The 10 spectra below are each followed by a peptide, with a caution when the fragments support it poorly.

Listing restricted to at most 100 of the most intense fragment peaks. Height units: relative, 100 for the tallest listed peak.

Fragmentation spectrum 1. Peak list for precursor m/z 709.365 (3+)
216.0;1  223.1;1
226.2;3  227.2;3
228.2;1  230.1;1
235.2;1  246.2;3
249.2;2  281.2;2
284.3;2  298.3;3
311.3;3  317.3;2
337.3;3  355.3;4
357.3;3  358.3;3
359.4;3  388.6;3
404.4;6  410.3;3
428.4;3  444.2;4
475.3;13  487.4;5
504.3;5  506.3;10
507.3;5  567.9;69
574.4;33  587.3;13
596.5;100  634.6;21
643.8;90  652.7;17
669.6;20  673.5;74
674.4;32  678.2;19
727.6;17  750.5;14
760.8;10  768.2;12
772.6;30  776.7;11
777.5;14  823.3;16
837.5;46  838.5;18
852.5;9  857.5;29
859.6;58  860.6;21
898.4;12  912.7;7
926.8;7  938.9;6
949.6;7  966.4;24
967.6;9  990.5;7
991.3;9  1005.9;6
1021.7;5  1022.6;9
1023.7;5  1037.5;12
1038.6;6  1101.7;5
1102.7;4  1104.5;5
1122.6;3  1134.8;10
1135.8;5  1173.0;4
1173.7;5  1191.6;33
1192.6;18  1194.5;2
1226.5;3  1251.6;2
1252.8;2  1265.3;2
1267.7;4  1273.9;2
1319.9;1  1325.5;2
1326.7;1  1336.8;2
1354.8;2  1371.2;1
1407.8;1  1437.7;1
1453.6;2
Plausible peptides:
* VKAEN(deam)GFQDNYSVVVASGLK | fair
* VKAENGFQ(deam)DNYSVVVASGLK | speculative
* VKAENGFQDN(deam)YSVVVASGLK | speculative
Marked peaks under the best match: 317.3 [y(3) +GLK] | 404.4 [y(4) +S] | 475.3 [y(5) +A] | 574.4 [y(6) +V] | 673.5 [y(7) +V] | 337.3 [y(7)++] | 772.6 [y(8) +V] | 859.6 [y(9) +S] | 1022.6 [y(10) +Y] | 1251.6 [y(12) +DN] | 428.4 [b(4)] | 1104.5 [b(10)] | 1267.7 [b(11) +Y] | 634.6 [b(11)++] | 678.2 [b(12)++ +S] | 727.6 [b(13)++ +V] | 776.7 [b(14)++ +V] | 410.3 [b(4)-H2O] | 857.5 [b(8)-H2O] | 768.2 [b(14)-H2O++] | 674.4 [y(7) 13C] | 860.6 [y(9) 13C] | 1023.7 [y(10) 13C]

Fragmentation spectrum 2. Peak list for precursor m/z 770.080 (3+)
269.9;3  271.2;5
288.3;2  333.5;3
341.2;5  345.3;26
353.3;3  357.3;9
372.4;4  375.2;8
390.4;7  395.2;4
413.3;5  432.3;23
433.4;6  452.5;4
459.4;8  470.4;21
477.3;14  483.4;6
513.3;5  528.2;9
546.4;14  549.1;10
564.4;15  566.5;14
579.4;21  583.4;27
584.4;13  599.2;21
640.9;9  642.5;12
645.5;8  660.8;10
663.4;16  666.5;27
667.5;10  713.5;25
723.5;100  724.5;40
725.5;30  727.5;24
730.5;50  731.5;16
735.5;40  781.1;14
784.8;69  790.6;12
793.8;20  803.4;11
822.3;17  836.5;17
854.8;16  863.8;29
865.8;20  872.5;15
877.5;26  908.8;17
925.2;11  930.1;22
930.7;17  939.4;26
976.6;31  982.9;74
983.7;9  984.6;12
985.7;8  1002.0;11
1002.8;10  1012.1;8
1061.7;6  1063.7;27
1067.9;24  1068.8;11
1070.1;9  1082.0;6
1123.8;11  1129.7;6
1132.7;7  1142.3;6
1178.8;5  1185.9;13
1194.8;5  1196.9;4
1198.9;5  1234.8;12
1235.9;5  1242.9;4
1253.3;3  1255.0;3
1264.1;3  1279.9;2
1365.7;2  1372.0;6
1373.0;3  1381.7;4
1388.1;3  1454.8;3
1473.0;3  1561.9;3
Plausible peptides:
* (cam)-LGELLFPSSLAGETLGSFSGLR | fair
* LGE(cam)LLFPSSLAGETLGSFSGLR | speculative
Marked peaks under the best match: 288.3 [y(2) +LR] | 345.3 [y(3) +G] | 432.3 [y(4) +S] | 579.4 [y(5) +F] | 666.5 [y(6) +S] | 723.5 [y(7) +G] | 836.5 [y(8) +L] | 1194.8 [y(12)] | 863.8 [y(17)++] | 976.6 [y(19)++ +LL] | 1070.1 [y(21)++ +GE] | 357.3 [b(3) +(cam)-LGE] | 470.4 [b(4) +L] | 583.4 [b(5) +L] | 730.5 [b(6) +F] | 1242.9 [b(12)] | 793.8 [b(15)++ +ETL] | 822.3 [b(16)++ +G] | 865.8 [b(17)++ +S] | 939.4 [b(18)++ +F] | 982.9 [b(19)++ +S] | 1067.9 [b(21)++ +GL] | 645.5 [y(13)-H2O++] | 1561.9 [y(16)-NH3] | 781.1 [y(16)-H2O++] | 1454.8 [b(14)-H2O] | 784.8 [b(15)-H2O++] | 930.1 [b(18)-H2O++] | 433.4 [y(4) 13C] | 584.4 [b(5) 13C] | 667.5 [y(6) 13C] | 724.5 [y(7) 13C] | 731.5 [b(6) 13C]

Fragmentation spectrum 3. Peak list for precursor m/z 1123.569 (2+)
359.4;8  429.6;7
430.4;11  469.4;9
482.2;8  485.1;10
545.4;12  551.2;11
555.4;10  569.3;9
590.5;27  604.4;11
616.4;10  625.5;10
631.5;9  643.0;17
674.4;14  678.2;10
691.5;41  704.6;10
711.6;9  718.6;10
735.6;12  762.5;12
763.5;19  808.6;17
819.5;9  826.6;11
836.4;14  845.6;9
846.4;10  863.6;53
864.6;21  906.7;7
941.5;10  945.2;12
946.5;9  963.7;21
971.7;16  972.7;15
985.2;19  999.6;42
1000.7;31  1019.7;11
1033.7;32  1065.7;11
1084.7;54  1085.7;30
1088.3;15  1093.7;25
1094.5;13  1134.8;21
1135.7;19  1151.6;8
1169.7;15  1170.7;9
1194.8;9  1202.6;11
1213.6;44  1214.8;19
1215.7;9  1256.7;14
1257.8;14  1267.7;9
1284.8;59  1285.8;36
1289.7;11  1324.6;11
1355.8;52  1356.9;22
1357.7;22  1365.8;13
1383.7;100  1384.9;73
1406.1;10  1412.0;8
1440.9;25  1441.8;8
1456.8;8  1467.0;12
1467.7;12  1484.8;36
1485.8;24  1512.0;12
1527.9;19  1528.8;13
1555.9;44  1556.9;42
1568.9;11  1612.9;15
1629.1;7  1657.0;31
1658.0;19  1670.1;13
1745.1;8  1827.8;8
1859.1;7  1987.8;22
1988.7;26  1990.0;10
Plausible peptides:
* SRGEFTGTYITAVTATSNEIK | firm
Mods: none
Formula: C97H156N26O35
Matched intensity: 54%
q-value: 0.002
Order not shown by the fragments: S1-E4, S17-K21
Marked peaks: 590.5 [y(5)] | 691.5 [y(6) +T] | 762.5 [y(7) +A] | 863.6 [y(8) +T] | 1033.7 [y(10) +AV] | 1134.8 [y(11) +T] | 1512.0 [y(14) +TYI] | 1568.9 [y(15) +G] | 1670.1 [y(16) +T] | 430.4 [b(4)] | 735.6 [b(7) +FTG] | 836.4 [b(8) +T] | 999.6 [b(9) +Y] | 1213.6 [b(11) +IT] | 1284.8 [b(12) +A] | 1383.7 [b(13) +V] | 1484.8 [b(14) +T] | 1555.9 [b(15) +A] | 1657.0 [b(16) +T] | 845.6 [y(8)-H2O] | 819.5 [b(8)-NH3] | 1267.7 [b(12)-NH3] | 1365.8 [b(13)-H2O] | 1467.0 [b(14)-H2O] | 808.6 [a(8)] | 971.7 [a(9)] | 1456.8 [a(14)] | 1527.9 [a(15)] | 1629.1 [a(16)] | 864.6 [y(8) 13C] | 1000.7 [b(9) 13C] | 1135.7 [y(11) 13C] | 1214.8 [b(11) 13C] | 1285.8 [b(12) 13C] | 1384.9 [b(13) 13C] | 1485.8 [b(14) 13C] | 1556.9 [b(15) 13C] | 1658.0 [b(16) 13C]

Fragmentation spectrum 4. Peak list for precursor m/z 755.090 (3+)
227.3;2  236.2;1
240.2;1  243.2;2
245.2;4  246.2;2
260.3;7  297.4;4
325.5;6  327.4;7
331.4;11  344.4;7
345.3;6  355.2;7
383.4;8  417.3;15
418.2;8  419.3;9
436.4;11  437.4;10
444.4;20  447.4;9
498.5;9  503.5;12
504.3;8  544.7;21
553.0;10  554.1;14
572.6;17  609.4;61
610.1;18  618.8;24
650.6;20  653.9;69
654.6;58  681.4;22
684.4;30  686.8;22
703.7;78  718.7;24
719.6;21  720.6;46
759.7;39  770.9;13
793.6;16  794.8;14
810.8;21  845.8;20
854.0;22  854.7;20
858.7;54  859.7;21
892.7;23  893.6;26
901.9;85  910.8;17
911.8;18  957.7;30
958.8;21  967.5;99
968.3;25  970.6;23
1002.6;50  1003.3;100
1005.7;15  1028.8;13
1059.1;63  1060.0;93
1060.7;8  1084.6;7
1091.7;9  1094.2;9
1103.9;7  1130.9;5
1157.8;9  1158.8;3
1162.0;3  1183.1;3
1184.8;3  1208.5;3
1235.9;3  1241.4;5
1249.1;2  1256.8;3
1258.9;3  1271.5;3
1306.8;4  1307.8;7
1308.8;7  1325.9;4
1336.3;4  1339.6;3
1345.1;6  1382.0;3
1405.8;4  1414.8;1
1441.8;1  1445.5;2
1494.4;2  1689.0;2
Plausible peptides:
* VHAELAD(cam)VLTEAVVDSILAIK | tentative
* (cam)-VHAELADVLTEAVVDSILAIK | speculative
* VH(cam)AELADVLTEAVVDSILAIK | speculative
* VHAE(cam)LADVLTEAVVDSILAIK | speculative
Marked peaks under the best match: 260.3 [y(2) +IK] | 331.4 [y(3) +A] | 444.4 [y(4) +L] | 759.7 [y(7) +DSI] | 858.7 [y(8) +V] | 957.7 [y(9) +V] | 1028.8 [y(10) +A] | 1157.8 [y(11) +E] | 1258.9 [y(12) +T] | 686.8 [y(13)++ +L] | 793.6 [b(7)] | 892.7 [b(8) +V] | 1005.7 [b(9) +L] | 503.5 [b(9)++] | 554.1 [b(10)++ +T] | 1235.9 [b(11) +E] | 618.8 [b(11)++] | 1306.8 [b(12) +A] | 653.9 [b(12)++] | 1405.8 [b(13) +V] | 703.7 [b(13)++] | 810.8 [b(15)++ +VD] | 854.0 [b(16)++ +S] | 910.8 [b(17)++ +I] | 967.5 [b(18)++ +L] | 1002.6 [b(19)++ +A] | 1059.1 [b(20)++ +I] | 419.3 [b(4)-H2O] | 1689.0 [b(16)-H2O] | 901.9 [b(17)-H2O++] | 859.7 [y(8) 13C] | 958.8 [y(9) 13C] | 1158.8 [y(11) 13C]

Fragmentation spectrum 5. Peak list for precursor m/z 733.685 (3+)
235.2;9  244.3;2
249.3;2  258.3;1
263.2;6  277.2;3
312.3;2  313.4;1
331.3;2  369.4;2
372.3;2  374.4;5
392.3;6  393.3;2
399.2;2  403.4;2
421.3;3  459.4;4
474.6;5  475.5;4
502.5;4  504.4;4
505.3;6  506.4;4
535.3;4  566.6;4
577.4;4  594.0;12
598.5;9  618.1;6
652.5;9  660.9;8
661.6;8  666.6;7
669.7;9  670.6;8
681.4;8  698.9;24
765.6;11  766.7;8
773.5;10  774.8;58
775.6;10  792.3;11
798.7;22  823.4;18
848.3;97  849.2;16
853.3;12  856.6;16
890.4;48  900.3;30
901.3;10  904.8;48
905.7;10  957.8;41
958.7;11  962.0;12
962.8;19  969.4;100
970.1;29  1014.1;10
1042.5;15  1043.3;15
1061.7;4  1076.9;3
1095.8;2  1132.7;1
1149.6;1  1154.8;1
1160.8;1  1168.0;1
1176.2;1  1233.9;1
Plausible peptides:
* YVELFLNSTAGASGGAYEH(cam)R | speculative
* YVELFLNSTAGASGGAYE(cam)HR | speculative
Marked peaks under the best match: 660.9 [y(13)++] | 774.8 [y(15)++ +LN] | 848.3 [y(16)++ +F] | 904.8 [y(17)++ +L] | 969.4 [y(18)++ +E] | 263.2 [b(2) +YV] | 392.3 [b(3) +E] | 505.3 [b(4) +L] | 598.5 [b(11)++] | 235.2 [a(2)] | 652.5 [b(5) or y(13)-NH3++] | 765.6 [b(6) or y(15)-H2O++] | 393.3 [b(3) 13C]

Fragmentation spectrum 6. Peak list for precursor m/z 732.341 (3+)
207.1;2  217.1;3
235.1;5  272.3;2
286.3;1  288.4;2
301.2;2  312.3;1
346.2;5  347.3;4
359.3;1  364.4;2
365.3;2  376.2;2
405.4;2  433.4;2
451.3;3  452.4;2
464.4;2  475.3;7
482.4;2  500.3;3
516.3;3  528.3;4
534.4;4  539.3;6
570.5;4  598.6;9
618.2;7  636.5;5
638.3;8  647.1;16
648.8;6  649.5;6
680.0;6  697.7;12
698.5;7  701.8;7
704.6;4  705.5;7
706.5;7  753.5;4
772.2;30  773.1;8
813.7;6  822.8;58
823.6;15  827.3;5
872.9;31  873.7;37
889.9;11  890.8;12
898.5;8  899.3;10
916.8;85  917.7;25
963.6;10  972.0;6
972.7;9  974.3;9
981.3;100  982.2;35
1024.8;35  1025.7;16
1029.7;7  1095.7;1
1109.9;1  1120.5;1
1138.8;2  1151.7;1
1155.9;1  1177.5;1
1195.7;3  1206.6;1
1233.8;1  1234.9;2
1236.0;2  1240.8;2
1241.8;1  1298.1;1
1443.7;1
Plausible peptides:
* FSESTTVFTGQC(cam)FIDRN(deam)GK | good
Mods: carbamidomethylation on C12 and deamidation on N17
Formula: C95H143N25O33S
Matched intensity: 50%
Order not shown by the fragments: F1-S2, G10-D15, R16-K19
Marked peaks: 475.3 [y(4)] | 1195.7 [y(10)] | 598.6 [y(10)++] | 1443.7 [y(12) +FT] | 772.2 [y(13)++ +V] | 822.8 [y(14)++ +T] | 872.9 [y(15)++ +T] | 916.8 [y(16)++ +S] | 981.3 [y(17)++ +E] | 235.1 [b(2) +FS] | 451.3 [b(4) +ES] | 899.3 [b(8)] | 972.0 [y(17)-H2O++] | 217.1 [b(2)-H2O] | 346.2 [b(3)-H2O] | 534.4 [b(5)-H2O] | 1024.8 [y(18)++ or b(18)++]

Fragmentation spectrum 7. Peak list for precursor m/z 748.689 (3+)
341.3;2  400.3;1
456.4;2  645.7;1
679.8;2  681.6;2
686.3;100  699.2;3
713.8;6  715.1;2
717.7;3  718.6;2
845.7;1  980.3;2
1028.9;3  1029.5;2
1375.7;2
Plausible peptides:
* TSPN(deam)GNDTSSVSGWGDPKPALR | speculative
* TSPNGN(deam)DTSSVSGWGDPKPALR | speculative
Marked peaks under the best match: 681.6 [y(6)] | 1028.9 [y(20)++] | 686.3 [y(20)+++] | 715.1 [y(21)+++ +S]

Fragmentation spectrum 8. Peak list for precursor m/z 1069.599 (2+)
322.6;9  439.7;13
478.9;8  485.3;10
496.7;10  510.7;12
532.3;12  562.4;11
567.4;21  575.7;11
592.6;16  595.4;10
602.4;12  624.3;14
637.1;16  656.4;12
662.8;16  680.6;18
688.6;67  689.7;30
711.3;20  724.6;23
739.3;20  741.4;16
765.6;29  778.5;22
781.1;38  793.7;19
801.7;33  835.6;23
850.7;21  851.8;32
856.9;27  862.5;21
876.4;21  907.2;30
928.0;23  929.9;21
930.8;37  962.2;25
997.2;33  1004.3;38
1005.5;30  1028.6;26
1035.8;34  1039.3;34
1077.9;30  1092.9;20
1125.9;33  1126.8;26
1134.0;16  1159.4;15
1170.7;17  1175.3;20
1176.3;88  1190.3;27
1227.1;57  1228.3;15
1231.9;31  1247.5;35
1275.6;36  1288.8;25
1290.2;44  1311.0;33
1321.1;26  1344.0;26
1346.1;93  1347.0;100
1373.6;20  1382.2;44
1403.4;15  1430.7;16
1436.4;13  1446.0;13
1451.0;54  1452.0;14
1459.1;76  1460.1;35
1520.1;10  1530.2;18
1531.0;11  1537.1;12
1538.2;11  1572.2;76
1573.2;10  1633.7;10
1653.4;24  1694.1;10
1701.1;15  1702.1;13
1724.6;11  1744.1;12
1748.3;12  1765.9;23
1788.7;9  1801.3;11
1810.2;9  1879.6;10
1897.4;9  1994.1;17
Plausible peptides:
* LAGPVEIIGNIMEISNLLNK | firm
Mods: none
Formula: C95H164N24O29S
Matched intensity: 29%
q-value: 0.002
Order not shown by the fragments: L1-G3, P4-V5, N10-I11, S15-K20
Marked peaks: 688.6 [y(6)] | 801.7 [y(7) +I] | 930.8 [y(8) +E] | 1288.8 [y(11) +NIM] | 1346.1 [y(12) +G] | 1459.1 [y(13) +I] | 1572.2 [y(14) +I] | 1701.1 [y(15) +E] | 1897.4 [y(17) +PV] | 680.6 [b(7)] | 793.7 [b(8) +I] | 850.7 [b(9) +G] | 1077.9 [b(11) +NI] | 1451.0 [b(14) +MEI] | 1520.1 [b(15)-H2O] | 765.6 [a(8)] | 689.7 [y(6) 13C] | 1452.0 [b(14) 13C] | 1460.1 [y(13) 13C] | 1573.2 [y(14) 13C] | 1702.1 [y(15) 13C]

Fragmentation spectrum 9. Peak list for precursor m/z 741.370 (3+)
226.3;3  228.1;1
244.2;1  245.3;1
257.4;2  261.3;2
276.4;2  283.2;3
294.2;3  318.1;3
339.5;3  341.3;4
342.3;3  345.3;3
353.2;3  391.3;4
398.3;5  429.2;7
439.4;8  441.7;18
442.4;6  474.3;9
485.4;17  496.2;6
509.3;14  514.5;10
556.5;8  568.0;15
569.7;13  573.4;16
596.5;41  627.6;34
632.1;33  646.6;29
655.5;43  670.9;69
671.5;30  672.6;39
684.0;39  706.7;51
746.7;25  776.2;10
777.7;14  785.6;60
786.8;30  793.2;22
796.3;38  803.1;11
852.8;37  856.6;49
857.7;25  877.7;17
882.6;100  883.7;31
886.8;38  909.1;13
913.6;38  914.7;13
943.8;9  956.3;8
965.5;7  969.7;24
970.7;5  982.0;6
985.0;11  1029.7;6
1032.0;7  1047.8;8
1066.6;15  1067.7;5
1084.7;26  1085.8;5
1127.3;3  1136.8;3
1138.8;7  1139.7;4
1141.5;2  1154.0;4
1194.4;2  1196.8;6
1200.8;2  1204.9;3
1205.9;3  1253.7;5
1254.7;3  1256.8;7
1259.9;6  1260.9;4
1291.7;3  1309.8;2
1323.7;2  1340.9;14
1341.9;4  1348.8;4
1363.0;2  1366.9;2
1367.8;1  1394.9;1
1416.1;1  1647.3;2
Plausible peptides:
* (+26)-YFHVVIAGPQDSPFEGGTFK | fair
Marked peaks: 294.2 [y(2) +FK] | 509.3 [y(5) +GGT] | 882.6 [y(8) +PFE] | 969.7 [y(9) +S] | 485.4 [y(9)++] | 1084.7 [y(10) +D] | 1309.8 [y(12) +PQ] | 655.5 [y(12)++] | 1366.9 [y(13) +G] | 684.0 [y(13)++] | 776.2 [y(15)++ +IA] | 943.8 [y(18)++ +HVV] | 474.3 [b(3) +(+26)-YFH] | 573.4 [b(4) +V] | 672.6 [b(5) +V] | 856.6 [b(7) +IA] | 913.6 [b(8) +G] | 1138.8 [b(10) +PQ] | 1253.7 [b(11) +D] | 627.6 [b(11)++] | 1340.9 [b(12) +S] | 670.9 [b(12)++] | 793.2 [b(14)++ +PF] | 276.4 [y(2)-H2O] | 1066.6 [y(10)-H2O] | 1291.7 [y(12)-H2O] | 646.6 [y(12)-H2O++] | 1348.8 [y(13)-H2O] | 1029.7 [b(19)-H2O++] | 785.6 [b(6) or y(7)] | 883.7 [y(8) 13C] | 970.7 [y(9) 13C] | 1067.7 [y(10)-H2O 13C] | 1085.8 [y(10) 13C] | 1139.7 [b(10) 13C] | 1254.7 [b(11) 13C] | 1341.9 [b(12) 13C] | 1367.8 [y(13) 13C]

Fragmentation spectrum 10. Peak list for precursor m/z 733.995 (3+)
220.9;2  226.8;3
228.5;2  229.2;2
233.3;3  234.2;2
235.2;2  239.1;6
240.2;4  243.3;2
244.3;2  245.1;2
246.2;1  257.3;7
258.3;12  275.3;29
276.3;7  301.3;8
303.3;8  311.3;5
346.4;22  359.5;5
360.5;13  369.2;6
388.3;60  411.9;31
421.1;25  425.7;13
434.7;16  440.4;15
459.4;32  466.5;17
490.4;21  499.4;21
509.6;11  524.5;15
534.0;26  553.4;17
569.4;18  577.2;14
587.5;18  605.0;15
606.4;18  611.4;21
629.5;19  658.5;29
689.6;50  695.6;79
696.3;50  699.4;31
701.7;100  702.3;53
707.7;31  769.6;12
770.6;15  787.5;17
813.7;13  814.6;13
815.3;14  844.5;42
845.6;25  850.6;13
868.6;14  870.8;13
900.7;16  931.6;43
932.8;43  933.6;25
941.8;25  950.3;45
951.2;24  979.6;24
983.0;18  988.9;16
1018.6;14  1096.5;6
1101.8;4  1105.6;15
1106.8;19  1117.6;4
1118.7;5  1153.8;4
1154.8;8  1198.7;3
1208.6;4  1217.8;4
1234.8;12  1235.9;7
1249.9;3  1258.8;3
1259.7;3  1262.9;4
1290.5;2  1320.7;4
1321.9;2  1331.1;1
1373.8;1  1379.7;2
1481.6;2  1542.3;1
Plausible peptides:
* HTFSGVAS(ph)VESSSGEAFHVGK | good
Mods: phosphorylation on S8
Formula: C92H139N26O35P
Matched intensity: 41%
Order not shown by the fragments: H1-T2, F3-V6, A7-V9, V19-K21
Marked peaks: 303.3 [y(3) +VGK] | 440.4 [y(4) +H] | 220.9 [y(4)++] | 587.5 [y(5) +F] | 658.5 [y(6) +A] | 787.5 [y(7) +E] | 844.5 [y(8) +G] | 931.6 [y(9) +S] | 466.5 [y(9)++] | 1018.6 [y(10) +S] | 1105.6 [y(11) +S] | 553.4 [y(11)++] | 1234.8 [y(12) +E] | 239.1 [b(2) +HT] | 629.5 [b(6)] | 707.7 [b(14)++] | 569.4 [y(5)-H2O] | 702.3 [y(14)-H3PO4++] | 983.0 [y(20)-H3PO4++] | 611.4 [b(6)-H2O] | 868.6 [b(9)-H3PO4] | 499.4 [b(10)-H3PO4++] | 1258.8 [b(13)-H3PO4] | 900.7 [b(18)-H3PO4++] | 950.3 [b(19)-H3PO4++] | 769.6 [y(7)-H2O or b(8)-H3PO4] | 701.7 [p-H3PO4+++] | 845.6 [y(8) 13C] | 1235.9 [y(12) 13C] | 1259.7 [b(13)-H3PO4 13C]

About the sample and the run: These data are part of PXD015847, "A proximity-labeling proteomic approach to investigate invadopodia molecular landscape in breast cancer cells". This one is from Homo sapiens. BioID proximity biotinylation was used to map the in-cell neighbours of the invadopodia protein Tks5 in MDA-MB-231 breast cancer cells seeded on gelatin. Biotinylated proteins captured from cells expressing full-length Tks5-BirA*, PX-domain-deleted Tks5-BirA* (short form, not localized to invadopodia) or BirA* alone were compared by label-free quantification, with biological duplicates each injected three times. Digestion enzyme: trypsin. Measurements were performed with LTQ Orbitrap Velos as the instrument. Fragments were measured at unit resolution, so match them within 0.5 m/z.